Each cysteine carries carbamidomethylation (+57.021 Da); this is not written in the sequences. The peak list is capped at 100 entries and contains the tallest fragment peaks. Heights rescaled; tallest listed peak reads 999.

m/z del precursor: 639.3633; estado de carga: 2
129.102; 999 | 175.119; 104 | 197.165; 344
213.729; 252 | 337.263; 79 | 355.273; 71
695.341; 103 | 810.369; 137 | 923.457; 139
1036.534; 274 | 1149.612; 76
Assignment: KIIIDTYGGAAR
Confidence: 0.99
Runners-up: n/a
Formula: C57H96N16O17
Observed mass: 1276.712 Da
Stretches of unproven order: T6-A11
Ion assignments:
y1 175.119
y7 695.341
y8 810.369
y9 923.457
y10 1036.534
y11 1149.612
b3 355.273
b3-H2O 337.263

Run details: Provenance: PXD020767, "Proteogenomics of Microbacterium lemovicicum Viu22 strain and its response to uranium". Sample: Microbacterium sp. LEw-1055. Recorded for this sample: strain: Viu22. Digestion of the proteins employed trypsin. MS used: Q Exactive HF.